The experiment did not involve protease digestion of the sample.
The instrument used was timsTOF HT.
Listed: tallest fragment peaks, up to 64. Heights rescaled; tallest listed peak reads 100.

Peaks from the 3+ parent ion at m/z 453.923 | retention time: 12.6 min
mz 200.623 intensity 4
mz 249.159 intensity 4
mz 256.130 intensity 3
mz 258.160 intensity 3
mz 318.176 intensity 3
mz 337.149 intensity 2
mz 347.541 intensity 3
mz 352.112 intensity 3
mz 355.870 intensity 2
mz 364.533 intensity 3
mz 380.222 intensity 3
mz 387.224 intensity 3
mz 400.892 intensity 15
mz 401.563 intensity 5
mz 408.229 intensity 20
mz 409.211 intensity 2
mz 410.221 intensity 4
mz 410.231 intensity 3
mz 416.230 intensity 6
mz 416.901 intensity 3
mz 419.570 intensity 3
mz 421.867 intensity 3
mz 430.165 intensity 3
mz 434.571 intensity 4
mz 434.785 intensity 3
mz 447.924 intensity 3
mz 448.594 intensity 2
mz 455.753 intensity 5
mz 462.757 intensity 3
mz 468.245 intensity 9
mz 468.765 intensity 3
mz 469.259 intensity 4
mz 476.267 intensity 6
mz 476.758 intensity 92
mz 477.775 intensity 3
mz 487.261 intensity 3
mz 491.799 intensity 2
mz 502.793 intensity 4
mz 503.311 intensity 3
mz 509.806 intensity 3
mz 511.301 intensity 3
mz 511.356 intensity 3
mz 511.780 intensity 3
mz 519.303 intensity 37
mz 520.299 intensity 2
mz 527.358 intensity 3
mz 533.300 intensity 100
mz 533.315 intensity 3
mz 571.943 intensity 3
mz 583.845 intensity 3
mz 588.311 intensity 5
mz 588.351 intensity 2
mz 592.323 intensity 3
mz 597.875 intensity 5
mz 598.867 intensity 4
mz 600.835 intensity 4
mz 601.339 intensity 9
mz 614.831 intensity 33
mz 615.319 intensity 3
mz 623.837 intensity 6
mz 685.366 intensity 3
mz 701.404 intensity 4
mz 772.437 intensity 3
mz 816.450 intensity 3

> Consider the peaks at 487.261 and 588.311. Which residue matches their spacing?
The difference is 101.050, which corresponds to threonine (T), residue mass 101.048.

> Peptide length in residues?
It contains 12 residues.

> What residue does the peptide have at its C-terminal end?
Leucine or isoleucine, symbol L/I.

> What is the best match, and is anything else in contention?
TRAASTARHLYL
Confidence: 99%

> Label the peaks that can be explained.
258.160 is b2, 408.229 is b8²⁺, 447.924 is precursor-H2O³⁺, 468.245 is b9-NH3²⁺, 469.259 is b5-H2O, 476.758 is b9²⁺, 487.261 is b5, 533.300 is b10²⁺, 588.311 is b6, 614.831 is b11²⁺, 701.404 is y5, 772.437 is y6

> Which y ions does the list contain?
y5 and y6.

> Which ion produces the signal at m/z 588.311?
m/z 588.311, ion b6, the first 6 residues (TRAAST), charge 1+.